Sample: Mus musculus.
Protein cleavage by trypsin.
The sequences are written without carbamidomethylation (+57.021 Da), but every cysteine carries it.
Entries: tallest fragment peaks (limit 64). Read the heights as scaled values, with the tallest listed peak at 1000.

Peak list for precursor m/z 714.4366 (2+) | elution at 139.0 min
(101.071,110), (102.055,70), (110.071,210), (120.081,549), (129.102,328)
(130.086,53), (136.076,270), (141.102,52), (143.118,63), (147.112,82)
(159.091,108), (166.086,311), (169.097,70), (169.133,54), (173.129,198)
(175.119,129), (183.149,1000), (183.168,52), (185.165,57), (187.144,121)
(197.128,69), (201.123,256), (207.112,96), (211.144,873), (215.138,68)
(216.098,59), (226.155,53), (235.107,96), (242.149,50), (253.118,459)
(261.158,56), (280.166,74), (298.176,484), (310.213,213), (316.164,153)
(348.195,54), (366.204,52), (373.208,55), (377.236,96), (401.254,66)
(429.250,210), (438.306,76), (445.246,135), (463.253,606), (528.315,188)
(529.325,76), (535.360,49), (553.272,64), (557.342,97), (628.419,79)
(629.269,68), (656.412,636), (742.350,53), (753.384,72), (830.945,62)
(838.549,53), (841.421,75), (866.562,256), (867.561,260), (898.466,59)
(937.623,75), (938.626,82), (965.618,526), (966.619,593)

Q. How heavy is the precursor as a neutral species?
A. The neutral mass is 1426.859 Da, from (m/z − 1.00728) × 2.

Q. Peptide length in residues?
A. 13 residues long.

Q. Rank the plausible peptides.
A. KPAFLVPIVPLSF - 0.99

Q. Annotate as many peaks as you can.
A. imm F 120.081; y1 166.086; b2 226.155; y2-H2O 235.107; y2 253.118; b3-NH3 280.166; int(PLS) 298.176; int(LVP) 310.213; int(PAF) 316.164; y3-H2O 348.195; y3 366.204; b7++ 377.236; int(PAFL) 429.250; y4-H2O 445.246; y4 463.253; int(PAFLV) 528.315; b5 557.342; a6 628.419; b6 656.412; a9 937.623; a9 isotope 938.626; b9 965.618; b9 isotope 966.619

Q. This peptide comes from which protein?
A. Plasminogen receptor (KT) (Plgrkt, Q9D3P8), residues 77 to 89.

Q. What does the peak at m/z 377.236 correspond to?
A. The identity of the m/z 377.236 peak is b7++: the first 7 residues (KPAFLVP), charge 2+.

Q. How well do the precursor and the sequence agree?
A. Expected m/z 714.4367; deviation -0.1 ppm.

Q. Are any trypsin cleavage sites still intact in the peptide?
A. There are none.